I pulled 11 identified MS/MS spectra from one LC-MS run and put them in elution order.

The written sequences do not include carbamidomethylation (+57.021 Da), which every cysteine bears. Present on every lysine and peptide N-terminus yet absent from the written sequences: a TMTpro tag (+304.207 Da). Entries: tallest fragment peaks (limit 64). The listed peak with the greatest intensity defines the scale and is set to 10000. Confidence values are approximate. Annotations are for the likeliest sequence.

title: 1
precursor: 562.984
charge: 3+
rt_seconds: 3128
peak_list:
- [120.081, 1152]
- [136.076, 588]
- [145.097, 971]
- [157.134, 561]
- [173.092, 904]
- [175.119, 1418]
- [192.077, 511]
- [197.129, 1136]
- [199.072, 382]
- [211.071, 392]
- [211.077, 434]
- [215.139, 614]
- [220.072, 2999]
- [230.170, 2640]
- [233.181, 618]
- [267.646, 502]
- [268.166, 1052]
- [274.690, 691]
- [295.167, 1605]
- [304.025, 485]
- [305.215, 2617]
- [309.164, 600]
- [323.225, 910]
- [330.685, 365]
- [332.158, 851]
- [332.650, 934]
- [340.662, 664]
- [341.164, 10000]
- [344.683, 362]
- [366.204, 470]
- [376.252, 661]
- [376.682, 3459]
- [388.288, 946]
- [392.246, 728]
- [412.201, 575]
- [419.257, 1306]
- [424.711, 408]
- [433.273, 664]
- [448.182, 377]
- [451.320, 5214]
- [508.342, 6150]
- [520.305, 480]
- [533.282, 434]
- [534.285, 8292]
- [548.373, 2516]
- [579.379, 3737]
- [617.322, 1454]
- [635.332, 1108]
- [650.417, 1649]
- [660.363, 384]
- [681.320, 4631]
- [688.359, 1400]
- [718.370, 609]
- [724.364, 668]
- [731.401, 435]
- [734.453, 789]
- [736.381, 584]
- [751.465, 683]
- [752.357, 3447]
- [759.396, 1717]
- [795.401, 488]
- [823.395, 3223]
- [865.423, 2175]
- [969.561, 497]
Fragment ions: 451.32 -> y1 +K, 508.34 -> y2 +G, 579.38 -> y3 +A, 650.42 -> y4 +A, 751.47 -> y5 +T, 419.26 -> b1 +N, 534.29 -> b2 +D, 681.32 -> b3 +M(ox), 752.36 -> b4 +A, 823.40 -> b5 +A, 617.32 -> b3-64, 688.36 -> b4-64, 759.40 -> b5-64, 724.36 -> a4, 795.40 -> a5, 305.22 -> intact tag
Possible identities:
1. NDM(ox)AALTAAGK (0.99)
Intensity explained: 47% | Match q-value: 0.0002

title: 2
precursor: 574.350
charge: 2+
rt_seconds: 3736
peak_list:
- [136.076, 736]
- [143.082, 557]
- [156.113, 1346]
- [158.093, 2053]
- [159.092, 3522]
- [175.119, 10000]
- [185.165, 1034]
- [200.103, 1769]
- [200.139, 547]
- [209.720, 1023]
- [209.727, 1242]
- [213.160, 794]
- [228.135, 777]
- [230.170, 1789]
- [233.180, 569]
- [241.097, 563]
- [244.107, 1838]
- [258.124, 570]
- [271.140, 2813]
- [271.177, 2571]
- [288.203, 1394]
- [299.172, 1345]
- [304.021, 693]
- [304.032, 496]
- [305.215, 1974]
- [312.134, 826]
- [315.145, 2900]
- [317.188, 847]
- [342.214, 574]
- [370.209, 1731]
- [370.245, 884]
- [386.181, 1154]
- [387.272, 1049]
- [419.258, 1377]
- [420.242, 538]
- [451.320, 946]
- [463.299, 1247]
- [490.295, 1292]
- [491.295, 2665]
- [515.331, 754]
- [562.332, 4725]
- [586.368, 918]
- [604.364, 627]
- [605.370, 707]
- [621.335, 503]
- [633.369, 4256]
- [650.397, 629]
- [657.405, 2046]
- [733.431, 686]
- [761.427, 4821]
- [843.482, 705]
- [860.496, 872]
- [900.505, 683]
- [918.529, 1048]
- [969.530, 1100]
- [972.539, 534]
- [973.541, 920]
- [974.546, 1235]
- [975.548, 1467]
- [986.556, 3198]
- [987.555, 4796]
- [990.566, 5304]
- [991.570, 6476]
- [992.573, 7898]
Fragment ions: 175.12 -> y1 +R, 288.20 -> y2 +I, 387.27 -> y3 +V, 515.33 -> y4 +Q, 586.37 -> y5 +A, 657.41 -> y6 +A, 491.30 -> b1 +W, 562.33 -> b2 +A, 633.37 -> b3 +A, 761.43 -> b4 +Q, 860.50 -> b5 +V, 158.09 -> y1-17, 271.18 -> y2-17, 370.25 -> y3-17, 463.30 -> a1, 605.37 -> a3, 733.43 -> a4, 271.14 -> internal AAQ, 299.17 -> internal AQV, 370.21 -> internal AAQV, 159.09 -> imm. W, 305.22 -> intact tag
Possible identities:
1. WAAQVIR (0.99)
Intensity explained: 45% | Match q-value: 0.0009

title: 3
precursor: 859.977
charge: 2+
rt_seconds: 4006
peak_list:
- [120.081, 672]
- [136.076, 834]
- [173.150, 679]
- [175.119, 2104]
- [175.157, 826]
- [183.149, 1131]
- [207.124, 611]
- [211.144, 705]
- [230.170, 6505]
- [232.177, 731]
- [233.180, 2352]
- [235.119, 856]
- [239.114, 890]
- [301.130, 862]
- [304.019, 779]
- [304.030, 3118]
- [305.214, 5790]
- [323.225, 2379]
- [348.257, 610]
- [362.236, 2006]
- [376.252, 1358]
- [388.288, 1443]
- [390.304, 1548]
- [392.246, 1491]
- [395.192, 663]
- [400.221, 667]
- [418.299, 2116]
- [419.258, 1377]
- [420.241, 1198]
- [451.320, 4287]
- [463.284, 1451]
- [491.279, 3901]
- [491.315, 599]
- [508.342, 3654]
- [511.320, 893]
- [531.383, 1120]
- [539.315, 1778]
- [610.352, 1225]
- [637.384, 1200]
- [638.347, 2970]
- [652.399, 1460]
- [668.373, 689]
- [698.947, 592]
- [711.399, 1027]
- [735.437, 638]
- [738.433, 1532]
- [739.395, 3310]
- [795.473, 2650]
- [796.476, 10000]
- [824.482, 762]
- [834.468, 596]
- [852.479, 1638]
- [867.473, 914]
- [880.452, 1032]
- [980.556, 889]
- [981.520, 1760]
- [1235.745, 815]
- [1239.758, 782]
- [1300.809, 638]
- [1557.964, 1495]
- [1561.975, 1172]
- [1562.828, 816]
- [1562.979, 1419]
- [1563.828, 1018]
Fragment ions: 451.32 -> y1 +K, 508.34 -> y2 +G, 637.38 -> y3 +E, 738.43 -> y4 +T, 867.47 -> y5 +E, 980.56 -> y6 +I, 362.24 -> b1 +G, 491.28 -> b2 +E, 638.35 -> b3 +F, 739.40 -> b4 +T, 852.48 -> b5 +I, 981.52 -> b6 +E, 491.32 -> y2-17, 834.47 -> b5-18, 463.28 -> a2, 610.35 -> a3, 711.40 -> a4, 824.48 -> a5, 120.08 -> imm. F, 305.21 -> intact tag
Possible identities:
1. GEFTIETEGK (0.99)
Intensity explained: 38% | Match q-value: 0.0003

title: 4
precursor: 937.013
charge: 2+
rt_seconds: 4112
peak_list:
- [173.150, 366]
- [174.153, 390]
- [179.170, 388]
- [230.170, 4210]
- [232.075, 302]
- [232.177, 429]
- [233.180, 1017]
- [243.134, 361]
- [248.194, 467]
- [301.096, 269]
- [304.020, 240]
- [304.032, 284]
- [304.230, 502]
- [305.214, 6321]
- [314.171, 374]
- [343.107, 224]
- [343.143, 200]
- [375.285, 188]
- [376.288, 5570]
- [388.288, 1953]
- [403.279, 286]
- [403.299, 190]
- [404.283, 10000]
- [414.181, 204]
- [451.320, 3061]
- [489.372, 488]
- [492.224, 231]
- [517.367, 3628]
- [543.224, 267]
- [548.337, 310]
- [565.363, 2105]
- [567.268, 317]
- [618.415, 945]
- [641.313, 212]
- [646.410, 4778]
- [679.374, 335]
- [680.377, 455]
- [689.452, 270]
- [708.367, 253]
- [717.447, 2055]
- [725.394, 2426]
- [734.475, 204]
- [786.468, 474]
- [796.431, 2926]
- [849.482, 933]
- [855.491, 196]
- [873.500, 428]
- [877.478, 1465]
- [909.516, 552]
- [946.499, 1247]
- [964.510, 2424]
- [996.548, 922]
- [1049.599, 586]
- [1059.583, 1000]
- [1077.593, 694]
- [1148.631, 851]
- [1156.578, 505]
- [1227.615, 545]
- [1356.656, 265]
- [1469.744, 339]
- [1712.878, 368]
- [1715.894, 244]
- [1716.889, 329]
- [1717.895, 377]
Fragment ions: 451.32 -> y1 +K, 565.36 -> y2 +N, 725.39 -> y3 +C, 796.43 -> y4 +A, 909.52 -> y5 +I, 996.55 -> y6 +S, 1156.58 -> y7 +C, 1227.62 -> y8 +A, 1356.66 -> y9 +E, 1469.74 -> y10 +L, 404.28 -> b1 +V, 517.37 -> b2 +L, 646.41 -> b3 +E, 717.45 -> b4 +A, 877.48 -> b5 +C, 964.51 -> b6 +S, 1077.59 -> b7 +I, 1148.63 -> b8 +A, 548.34 -> y2-17, 708.37 -> y3-17, 946.50 -> b6-18, 1059.58 -> b7-18, 376.29 -> a1, 489.37 -> a2, 618.42 -> a3, 689.45 -> a4, 849.48 -> a5, 1049.60 -> a7, 232.08 -> internal AC, 243.13 -> internal LE, 314.17 -> internal LEA, 305.21 -> intact tag
Possible identities:
1. VLEACSIACNK (0.99)
Intensity explained: 78% | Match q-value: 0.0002

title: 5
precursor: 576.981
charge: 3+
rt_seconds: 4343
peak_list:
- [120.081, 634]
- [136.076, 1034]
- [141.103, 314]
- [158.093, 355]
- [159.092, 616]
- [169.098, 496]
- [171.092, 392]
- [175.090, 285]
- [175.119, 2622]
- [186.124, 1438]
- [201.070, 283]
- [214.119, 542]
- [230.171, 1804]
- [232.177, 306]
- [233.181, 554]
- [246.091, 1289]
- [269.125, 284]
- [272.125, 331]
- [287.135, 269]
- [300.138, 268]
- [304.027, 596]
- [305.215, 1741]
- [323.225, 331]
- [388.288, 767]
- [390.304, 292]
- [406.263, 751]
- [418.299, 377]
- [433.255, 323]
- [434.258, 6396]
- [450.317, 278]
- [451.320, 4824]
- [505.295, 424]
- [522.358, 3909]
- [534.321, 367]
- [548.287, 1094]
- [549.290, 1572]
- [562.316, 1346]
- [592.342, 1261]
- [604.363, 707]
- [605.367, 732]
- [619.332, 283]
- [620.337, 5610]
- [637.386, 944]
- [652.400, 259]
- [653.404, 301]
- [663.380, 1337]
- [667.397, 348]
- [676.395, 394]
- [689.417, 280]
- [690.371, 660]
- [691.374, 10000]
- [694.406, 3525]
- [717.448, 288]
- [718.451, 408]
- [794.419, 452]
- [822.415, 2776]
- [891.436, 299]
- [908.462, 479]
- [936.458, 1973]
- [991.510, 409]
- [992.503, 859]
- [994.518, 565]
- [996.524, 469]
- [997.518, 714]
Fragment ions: 451.32 -> y1 +K, 522.36 -> y2 +A, 637.39 -> y3 +D, 694.41 -> y4 +G, 434.26 -> b1 +E, 620.34 -> b2 +W, 691.37 -> b3 +A, 822.42 -> b4 +M, 936.46 -> b5 +N, 676.40 -> y4-18, 406.26 -> a1, 592.34 -> a2, 663.38 -> a3, 794.42 -> a4, 908.46 -> a5, 186.12 -> internal NV-28, 214.12 -> internal NV, 246.09 -> internal MN, 272.13 -> internal VGD, 159.09 -> imm. W, 305.22 -> intact tag
Possible identities:
1. EWAMNVGDAK (0.99)
Intensity explained: 67% | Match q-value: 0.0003

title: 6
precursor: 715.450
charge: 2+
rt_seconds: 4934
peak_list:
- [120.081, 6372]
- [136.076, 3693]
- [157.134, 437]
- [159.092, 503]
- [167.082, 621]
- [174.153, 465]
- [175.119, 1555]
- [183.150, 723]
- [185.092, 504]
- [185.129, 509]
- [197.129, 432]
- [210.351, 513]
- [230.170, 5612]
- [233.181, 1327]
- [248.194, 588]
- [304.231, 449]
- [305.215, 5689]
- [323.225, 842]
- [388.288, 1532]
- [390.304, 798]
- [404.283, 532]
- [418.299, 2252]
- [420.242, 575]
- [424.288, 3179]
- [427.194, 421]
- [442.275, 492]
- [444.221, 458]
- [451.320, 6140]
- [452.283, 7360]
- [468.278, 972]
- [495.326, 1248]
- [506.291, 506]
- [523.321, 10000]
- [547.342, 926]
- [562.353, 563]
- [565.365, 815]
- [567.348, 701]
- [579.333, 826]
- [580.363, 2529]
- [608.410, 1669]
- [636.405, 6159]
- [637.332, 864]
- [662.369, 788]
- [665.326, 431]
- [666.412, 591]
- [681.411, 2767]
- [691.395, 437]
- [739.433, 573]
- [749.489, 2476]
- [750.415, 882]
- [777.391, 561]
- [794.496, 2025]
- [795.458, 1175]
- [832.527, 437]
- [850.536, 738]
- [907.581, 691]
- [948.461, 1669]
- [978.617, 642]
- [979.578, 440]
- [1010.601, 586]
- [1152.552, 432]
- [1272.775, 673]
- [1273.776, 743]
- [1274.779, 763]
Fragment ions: 451.32 -> y1 +K, 580.36 -> y2 +E, 681.41 -> y3 +T, 794.50 -> y4 +L, 907.58 -> y5 +I, 978.62 -> y6 +A, 452.28 -> b1 +F, 523.32 -> b2 +A, 636.41 -> b3 +I, 749.49 -> b4 +L, 850.54 -> b5 +T, 979.58 -> b6 +E, 562.35 -> y2-18, 832.53 -> b5-18, 424.29 -> a1, 495.33 -> a2, 608.41 -> a3, 157.13 -> internal AI-28, 185.13 -> internal AI, 120.08 -> imm. F, 305.22 -> intact tag
Possible identities:
1. FAILTEK (0.99)
Intensity explained: 60% | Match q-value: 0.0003

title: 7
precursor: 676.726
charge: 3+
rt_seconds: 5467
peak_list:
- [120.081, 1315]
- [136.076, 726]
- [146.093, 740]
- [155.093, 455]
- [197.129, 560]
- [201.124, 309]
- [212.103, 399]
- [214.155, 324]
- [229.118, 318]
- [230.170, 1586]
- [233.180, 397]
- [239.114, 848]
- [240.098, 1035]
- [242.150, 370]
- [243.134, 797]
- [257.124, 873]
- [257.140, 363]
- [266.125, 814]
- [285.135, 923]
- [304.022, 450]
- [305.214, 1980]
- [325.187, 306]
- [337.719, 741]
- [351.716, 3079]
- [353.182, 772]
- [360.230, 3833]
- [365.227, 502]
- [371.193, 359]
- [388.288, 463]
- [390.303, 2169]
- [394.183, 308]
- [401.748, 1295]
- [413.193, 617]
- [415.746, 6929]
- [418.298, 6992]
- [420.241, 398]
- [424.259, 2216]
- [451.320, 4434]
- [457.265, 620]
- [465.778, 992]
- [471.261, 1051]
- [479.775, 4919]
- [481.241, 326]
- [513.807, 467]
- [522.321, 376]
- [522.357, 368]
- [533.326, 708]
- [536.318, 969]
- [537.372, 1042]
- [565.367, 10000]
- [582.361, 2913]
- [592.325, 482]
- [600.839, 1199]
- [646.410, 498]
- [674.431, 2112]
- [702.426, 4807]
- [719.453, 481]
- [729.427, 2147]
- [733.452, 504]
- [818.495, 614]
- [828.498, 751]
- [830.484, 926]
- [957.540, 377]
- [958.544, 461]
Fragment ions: 451.32 -> y1 +K, 582.36 -> y2 +M, 729.43 -> y3 +F, 828.50 -> y4 +V, 957.54 -> y5 +E, 418.30 -> b1 +I, 565.37 -> b2 +F, 702.43 -> b3 +H, 351.72 -> b3(2+), 830.48 -> b4 +Q, 415.75 -> b4(2+), 958.54 -> b5 +Q, 479.78 -> b5(2+), 536.32 -> b6(2+) +L, 600.84 -> b7(2+) +E, 471.26 -> b5-17(2+), 592.33 -> b7-17(2+), 390.30 -> a1, 537.37 -> a2, 674.43 -> a3, 201.12 -> internal EV-28, 214.16 -> internal QL-28, 229.12 -> internal EV, 242.15 -> internal QL, 243.13 -> internal LE, 257.12 -> internal QQ, 257.14 -> internal FH-28, 266.13 -> internal HQ, 285.14 -> internal FH, 353.18 -> internal QLE-18, 371.19 -> internal QLE, 394.18 -> internal HQQ, 413.19 -> internal FHQ, 120.08 -> imm. F, 305.21 -> intact tag
Possible identities:
1. IFHQQLEVFMK (0.99)
Intensity explained: 75% | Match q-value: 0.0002

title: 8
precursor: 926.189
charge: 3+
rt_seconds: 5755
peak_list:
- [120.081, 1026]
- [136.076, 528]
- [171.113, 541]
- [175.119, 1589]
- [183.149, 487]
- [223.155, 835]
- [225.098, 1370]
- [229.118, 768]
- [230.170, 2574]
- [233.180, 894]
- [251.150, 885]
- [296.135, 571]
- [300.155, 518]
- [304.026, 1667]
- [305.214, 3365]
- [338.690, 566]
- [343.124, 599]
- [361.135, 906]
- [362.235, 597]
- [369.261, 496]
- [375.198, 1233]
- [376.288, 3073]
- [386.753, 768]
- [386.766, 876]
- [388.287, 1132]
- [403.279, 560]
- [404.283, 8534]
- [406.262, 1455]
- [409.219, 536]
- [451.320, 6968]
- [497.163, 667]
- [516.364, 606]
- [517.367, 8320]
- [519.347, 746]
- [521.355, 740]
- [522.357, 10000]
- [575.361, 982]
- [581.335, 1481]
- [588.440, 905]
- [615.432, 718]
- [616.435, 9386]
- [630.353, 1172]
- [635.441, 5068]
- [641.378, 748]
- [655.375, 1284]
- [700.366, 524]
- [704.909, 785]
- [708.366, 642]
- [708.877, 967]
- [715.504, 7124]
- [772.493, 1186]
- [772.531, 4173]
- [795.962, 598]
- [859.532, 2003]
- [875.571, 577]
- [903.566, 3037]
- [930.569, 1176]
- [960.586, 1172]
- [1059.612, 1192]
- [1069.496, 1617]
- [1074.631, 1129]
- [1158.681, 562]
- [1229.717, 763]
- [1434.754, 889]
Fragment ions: 451.32 -> y1 +K, 522.36 -> y2 +A, 635.44 -> y3 +L, 772.49 -> y4 +H, 386.75 -> y4(2+), 859.53 -> y5 +S, 930.57 -> y6 +A, 1059.61 -> y7 +E, 1158.68 -> y8 +V, 1229.72 -> y9 +A, 404.28 -> b1 +V, 517.37 -> b2 +L, 616.44 -> b3 +V, 715.50 -> b4 +V, 772.53 -> b5 +G, 903.57 -> b6 +M, 960.59 -> b7 +G, 1074.63 -> b8 +N, 1434.75 -> b12, 376.29 -> a1, 588.44 -> a3, 875.57 -> a6, 171.11 -> internal AV, 223.16 -> internal HL-28, 225.10 -> internal SH, 229.12 -> internal DI, 251.15 -> internal HL, 296.14 -> internal ASH, 300.16 -> internal DIA, 361.14 -> internal SGTD, 409.22 -> internal ASHL, 305.21 -> intact tag
Possible identities:
1. VLVVGMGNSGTDIAVEASHLAK (0.99)
Intensity explained: 74% | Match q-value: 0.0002

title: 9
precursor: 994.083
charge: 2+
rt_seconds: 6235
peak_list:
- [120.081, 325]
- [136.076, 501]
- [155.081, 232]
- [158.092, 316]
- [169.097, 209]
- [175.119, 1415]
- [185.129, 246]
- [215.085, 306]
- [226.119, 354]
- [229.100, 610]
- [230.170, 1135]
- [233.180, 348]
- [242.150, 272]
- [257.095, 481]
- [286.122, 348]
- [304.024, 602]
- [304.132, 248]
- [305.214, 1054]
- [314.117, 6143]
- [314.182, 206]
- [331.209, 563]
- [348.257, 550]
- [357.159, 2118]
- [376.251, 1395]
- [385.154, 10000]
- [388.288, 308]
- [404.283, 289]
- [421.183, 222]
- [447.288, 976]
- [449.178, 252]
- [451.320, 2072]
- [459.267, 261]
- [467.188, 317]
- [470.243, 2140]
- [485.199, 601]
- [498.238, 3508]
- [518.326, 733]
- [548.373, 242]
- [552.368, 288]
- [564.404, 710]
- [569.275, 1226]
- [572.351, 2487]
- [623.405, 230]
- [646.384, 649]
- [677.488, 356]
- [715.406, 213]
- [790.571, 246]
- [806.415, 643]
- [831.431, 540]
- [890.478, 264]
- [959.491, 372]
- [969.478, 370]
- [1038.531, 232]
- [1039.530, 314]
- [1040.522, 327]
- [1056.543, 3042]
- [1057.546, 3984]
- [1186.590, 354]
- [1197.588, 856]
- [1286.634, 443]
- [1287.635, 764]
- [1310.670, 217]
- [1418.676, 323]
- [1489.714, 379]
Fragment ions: 451.32 -> y1 +K, 564.40 -> y2 +I, 677.49 -> y3 +I, 790.57 -> y4 +L, 376.25 -> b1 +A, 447.29 -> b2 +A, 518.33 -> b3 +A, 646.38 -> b4 +Q, 806.42 -> b5 +C, 969.48 -> b6 +Y, 1197.59 -> b8 +ID, 1310.67 -> b9 +L, 348.26 -> a1, 136.08 -> imm. Y, 305.21 -> intact tag
Possible identities:
1. AAAQCYIDLIIK (0.99)
Intensity explained: 18% | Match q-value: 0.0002

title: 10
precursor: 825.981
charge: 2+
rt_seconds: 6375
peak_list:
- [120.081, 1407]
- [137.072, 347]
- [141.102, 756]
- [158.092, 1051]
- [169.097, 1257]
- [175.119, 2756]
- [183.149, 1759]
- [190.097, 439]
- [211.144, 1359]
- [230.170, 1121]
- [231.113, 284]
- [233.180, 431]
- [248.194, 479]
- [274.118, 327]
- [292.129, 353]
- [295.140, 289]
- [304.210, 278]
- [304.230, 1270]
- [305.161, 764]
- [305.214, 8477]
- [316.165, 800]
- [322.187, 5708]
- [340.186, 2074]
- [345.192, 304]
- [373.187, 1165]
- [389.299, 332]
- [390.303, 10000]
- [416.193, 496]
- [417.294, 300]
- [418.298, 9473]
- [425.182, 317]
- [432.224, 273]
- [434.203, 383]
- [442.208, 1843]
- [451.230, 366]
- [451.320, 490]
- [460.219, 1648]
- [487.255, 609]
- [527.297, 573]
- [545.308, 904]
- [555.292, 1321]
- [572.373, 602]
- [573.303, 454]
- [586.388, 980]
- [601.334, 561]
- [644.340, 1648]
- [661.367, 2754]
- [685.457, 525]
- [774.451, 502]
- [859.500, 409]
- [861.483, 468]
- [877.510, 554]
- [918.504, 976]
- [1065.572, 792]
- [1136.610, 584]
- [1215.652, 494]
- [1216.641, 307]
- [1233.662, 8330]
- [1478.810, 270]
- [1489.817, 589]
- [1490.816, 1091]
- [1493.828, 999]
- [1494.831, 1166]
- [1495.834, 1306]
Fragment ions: 175.12 -> y1 +R, 322.19 -> y2 +F, 451.23 -> y3 +E, 661.37 -> y5 +PI, 774.45 -> y6 +I, 861.48 -> y7 +S, 918.50 -> y8 +G, 1065.57 -> y9 +F, 1136.61 -> y10 +A, 1233.66 -> y11 +P, 418.30 -> b1 +I, 586.39 -> b3 +PA, 877.51 -> b6 +FGS, 158.09 -> y1-17, 305.16 -> y2-17, 434.20 -> y3-17, 644.34 -> y5-17, 1215.65 -> y11-18, 1216.64 -> y11-17, 859.50 -> b6-18, 390.30 -> a1, 141.10 -> internal PA-28, 169.10 -> internal PA, 183.15 -> internal IP-28, 211.14 -> internal IP, 274.12 -> internal FGS-18, 292.13 -> internal FGS, 316.17 -> internal PAF, 340.19 -> internal PIE, 373.19 -> internal PAFG, 460.22 -> internal PAFGS, 487.26 -> internal PIEF, 573.30 -> internal PAFGSI, 120.08 -> imm. F, 305.21 -> intact tag
Possible identities:
1. IPAFGSIPIEFR (0.99)
Intensity explained: 79% | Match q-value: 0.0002

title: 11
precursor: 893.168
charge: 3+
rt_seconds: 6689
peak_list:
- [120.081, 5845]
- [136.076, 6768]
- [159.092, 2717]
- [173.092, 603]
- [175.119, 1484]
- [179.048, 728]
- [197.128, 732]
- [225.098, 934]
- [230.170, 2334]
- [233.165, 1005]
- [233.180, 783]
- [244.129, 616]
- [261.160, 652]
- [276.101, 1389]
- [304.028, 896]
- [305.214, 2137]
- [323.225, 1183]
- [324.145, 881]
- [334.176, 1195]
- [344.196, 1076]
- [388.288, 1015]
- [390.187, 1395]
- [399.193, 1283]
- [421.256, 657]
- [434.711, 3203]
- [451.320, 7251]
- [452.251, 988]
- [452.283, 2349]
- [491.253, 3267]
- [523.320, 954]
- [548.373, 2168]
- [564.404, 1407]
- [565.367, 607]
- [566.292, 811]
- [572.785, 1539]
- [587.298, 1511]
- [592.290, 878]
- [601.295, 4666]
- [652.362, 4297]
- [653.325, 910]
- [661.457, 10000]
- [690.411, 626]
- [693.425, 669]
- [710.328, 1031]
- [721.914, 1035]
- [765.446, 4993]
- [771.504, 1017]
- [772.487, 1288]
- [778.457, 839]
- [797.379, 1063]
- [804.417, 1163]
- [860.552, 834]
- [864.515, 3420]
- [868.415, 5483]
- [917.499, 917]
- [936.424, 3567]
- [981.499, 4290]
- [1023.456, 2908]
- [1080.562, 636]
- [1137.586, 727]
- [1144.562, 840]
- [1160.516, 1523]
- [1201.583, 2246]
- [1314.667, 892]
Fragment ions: 451.32 -> y1 +K, 564.40 -> y2 +L, 661.46 -> y3 +P, 860.55 -> y5 +AQ, 452.25 -> b1 +M(ox), 566.29 -> b3 +GG, 653.33 -> b4 +S, 797.38 -> b6 +SG, 868.42 -> b7 +A, 981.50 -> b8 +L, 1144.56 -> b9 +Y, 1201.58 -> b10 +G, 1314.67 -> b11 +L, 771.50 -> y4-18, 772.49 -> y4-17, 804.42 -> b7-64, 917.50 -> b8-64, 1080.56 -> b9-64, 1137.59 -> b10-64, 173.09 -> internal TA, 233.17 -> internal LF-28, 244.13 -> internal TAA, 261.16 -> internal LF, 334.18 -> internal LYG, 120.08 -> imm. F, 136.08 -> imm. Y, 305.21 -> intact tag
Possible identities:
1. M(ox)GGSSGALYGLFLTAAAQPLK (0.99)
Intensity explained: 48% | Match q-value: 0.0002
Apparently also in the isolation window: FAELVYTGFWHSPECEFVR (3+, m/z 893.44): 175.12 -> y1, 421.26 -> y3, 523.32 -> b2, 652.36 -> b3, 710.33 -> y5, 765.45 -> b4, 864.52 -> b5, 936.42 -> y7, 1023.46 -> y8, 1160.52 -> y9

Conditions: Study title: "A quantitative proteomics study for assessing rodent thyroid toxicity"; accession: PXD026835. The sample originates from Rattus norvegicus. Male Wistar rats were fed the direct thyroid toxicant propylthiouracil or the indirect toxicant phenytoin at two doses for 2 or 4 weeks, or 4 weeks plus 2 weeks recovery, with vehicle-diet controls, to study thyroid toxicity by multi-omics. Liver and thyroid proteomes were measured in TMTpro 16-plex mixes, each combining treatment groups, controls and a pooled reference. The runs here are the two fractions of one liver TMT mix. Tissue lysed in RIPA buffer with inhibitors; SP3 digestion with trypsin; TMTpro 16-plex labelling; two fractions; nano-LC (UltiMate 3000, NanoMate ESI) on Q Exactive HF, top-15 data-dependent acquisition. Recorded for this sample: strain: Wistar (RjHan:WI), male; material: liver; fraction: 1. Enzymatic digestion was performed using trypsin. Spectra were recorded on Q Exactive HF using HCD fragmentation.